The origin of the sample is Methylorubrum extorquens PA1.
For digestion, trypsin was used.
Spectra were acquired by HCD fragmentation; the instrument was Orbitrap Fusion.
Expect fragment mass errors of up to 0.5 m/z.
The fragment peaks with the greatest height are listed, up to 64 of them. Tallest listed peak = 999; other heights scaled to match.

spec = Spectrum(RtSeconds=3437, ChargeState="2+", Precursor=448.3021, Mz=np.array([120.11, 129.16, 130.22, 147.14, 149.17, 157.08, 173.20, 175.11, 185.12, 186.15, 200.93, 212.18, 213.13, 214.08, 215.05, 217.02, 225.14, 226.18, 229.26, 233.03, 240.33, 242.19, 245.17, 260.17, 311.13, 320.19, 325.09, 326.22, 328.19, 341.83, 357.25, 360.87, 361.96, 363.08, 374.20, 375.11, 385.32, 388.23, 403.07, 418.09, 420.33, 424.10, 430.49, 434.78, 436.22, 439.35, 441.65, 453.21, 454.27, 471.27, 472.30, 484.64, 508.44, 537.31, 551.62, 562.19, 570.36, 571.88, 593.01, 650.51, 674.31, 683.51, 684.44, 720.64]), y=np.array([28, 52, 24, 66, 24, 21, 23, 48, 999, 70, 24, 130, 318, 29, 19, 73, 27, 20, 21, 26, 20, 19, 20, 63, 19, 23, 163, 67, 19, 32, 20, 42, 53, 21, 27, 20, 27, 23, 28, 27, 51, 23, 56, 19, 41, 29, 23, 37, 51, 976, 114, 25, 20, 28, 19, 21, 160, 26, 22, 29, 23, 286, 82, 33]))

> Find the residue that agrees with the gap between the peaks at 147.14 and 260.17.
Delta = 113.03; match: leucine or isoleucine (L/I) (residue mass 113.08).

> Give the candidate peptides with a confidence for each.
#1 LVIVPNLK | confident

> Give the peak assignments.
147.14 = y1 +K; 260.17 = y2 +L; 374.20 = y3 +N; 471.27 = y4 +P; 570.36 = y5 +V; 683.51 = y6 +I; 213.13 = b2 +LV; 242.19 = y2-H2O; 454.27 = y4-NH3; 185.12 = a2; 472.30 = y4 M+1; 684.44 = y6 M+1

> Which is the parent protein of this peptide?
4-aminobutyrate aminotransferase (BK022_07610, A0A1S1P7B8), residues 53 to 60.

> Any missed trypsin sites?
No missed sites.

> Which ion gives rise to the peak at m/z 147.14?
Ion y1 is the peak at m/z 147.14: the last residue (K), charge 1+.

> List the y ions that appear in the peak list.
y1, y2, y3, y4, y5 and y6.